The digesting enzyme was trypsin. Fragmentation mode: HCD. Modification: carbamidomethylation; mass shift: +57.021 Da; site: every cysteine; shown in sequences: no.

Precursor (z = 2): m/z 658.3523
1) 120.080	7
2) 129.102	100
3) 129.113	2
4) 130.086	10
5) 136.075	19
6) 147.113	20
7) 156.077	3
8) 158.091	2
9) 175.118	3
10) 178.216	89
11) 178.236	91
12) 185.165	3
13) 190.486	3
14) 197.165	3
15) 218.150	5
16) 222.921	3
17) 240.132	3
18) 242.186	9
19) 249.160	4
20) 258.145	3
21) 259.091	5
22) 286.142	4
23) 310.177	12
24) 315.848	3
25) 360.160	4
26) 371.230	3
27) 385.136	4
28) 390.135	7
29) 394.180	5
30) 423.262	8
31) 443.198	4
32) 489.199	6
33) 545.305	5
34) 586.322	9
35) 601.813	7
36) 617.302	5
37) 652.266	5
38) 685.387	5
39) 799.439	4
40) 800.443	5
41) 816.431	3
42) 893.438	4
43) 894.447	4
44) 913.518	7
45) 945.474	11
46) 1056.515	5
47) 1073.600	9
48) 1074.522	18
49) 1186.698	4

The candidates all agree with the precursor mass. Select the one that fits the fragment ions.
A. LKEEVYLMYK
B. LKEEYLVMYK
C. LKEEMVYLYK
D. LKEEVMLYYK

LKEEMVYLYK, labeled C. Per candidate, the matched b and y ions number 8 for A, 8 for B, 12 for C and 9 for D.

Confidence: almost certain
Peak assignments: {"129.102": "y1-H2O", "130.086": "y1-NH3", "136.075": "imm. Y", "147.113": "y1", "242.186": "b2", "310.177": "y2", "360.160": "internal EMV", "371.230": "b3", "390.135": "internal EEM", "394.180": "internal MVY", "423.262": "y3", "489.199": "internal EEMV", "586.322": "y4", "601.813": "y9^2+", "685.387": "y5", "816.431": "y6", "893.438": "b7", "894.447": "b7 isotope", "945.474": "y7", "1056.515": "y8-H2O", "1074.522": "y8"}